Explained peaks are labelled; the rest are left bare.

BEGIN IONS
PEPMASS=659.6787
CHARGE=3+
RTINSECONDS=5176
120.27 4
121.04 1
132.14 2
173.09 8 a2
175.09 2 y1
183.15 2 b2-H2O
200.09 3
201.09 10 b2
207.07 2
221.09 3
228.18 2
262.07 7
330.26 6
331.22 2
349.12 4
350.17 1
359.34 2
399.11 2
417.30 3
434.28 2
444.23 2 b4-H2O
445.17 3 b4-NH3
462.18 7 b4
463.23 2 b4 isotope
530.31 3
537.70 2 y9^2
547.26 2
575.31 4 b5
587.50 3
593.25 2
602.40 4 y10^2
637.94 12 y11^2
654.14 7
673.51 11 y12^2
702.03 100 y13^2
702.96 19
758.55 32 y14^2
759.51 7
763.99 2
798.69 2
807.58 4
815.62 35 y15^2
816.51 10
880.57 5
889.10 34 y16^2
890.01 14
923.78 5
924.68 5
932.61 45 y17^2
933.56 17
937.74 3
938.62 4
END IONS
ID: ISFNLGAAEEVERLAAMR (very high, 99%)
Calculated mass: 1976.0149 Da
Precursor error: -0.3 ppm
Cleavages seen: 10 of 17
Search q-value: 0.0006
Protein match: Phosphatase and actin regulator 1 (Phactr1, Q2M3X8)
Taxon: Mus musculus

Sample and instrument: Source species: Mus musculus. Conditions of this sample: strain: Swiss; material: brain synaptic membrane fraction; time: postnatal day 15; extract: immunoprecipitation, on-bead tryptic digest. enzyme=trypsin. These are HCD spectra acquired on Orbitrap Fusion Lumos. The fragment scans are low resolution (about ±0.5 m/z).